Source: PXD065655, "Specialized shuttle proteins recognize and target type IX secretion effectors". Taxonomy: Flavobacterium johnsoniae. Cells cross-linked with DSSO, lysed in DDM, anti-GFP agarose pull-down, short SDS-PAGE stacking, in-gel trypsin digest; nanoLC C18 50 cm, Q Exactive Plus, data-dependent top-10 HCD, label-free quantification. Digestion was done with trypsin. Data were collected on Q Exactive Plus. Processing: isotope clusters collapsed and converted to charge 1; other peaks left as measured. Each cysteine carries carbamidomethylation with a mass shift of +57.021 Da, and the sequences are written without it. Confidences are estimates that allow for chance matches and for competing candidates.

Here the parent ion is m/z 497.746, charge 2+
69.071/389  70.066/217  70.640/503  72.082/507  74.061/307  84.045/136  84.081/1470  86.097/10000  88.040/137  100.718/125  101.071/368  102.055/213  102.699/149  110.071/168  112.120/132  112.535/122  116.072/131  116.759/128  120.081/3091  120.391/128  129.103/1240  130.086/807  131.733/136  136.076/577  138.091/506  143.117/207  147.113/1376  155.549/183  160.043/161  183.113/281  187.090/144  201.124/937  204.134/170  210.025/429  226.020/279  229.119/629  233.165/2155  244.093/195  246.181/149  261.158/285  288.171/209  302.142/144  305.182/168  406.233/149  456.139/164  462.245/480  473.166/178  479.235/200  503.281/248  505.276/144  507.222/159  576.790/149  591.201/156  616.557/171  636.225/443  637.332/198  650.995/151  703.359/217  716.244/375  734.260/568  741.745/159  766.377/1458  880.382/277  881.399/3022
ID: IDENNYVK
Assignment confidence: 99%
Elemental formula: C43H67N11O16; Calculated mass: 993.4767 Da; Source protein: DUF1349 domain-containing protein (Fjoh_4481, A5FBD2); Protein's organism: Flavobacterium johnsoniae; Observed mass: 993.477 Da; Order not shown by the fragments: N4-Y6
Ions assigned: 147.11 y1 +K, 246.18 y2 +V, 637.33 y5 +NNY, 766.38 y6 +E, 881.40 y7 +D, 229.12 b2 +ID, 129.10 y1-H2O, 130.09 y1-NH3, 505.28 y4-H2O, 201.12 a2, 244.09 int(EN), 473.17 int(DENN), 72.08 immonium V, 84.05 immonium E-H2O, 84.08 immonium K-NH3, 86.10 immonium L/I, 88.04 immonium D, 102.06 immonium E, 136.08 immonium Y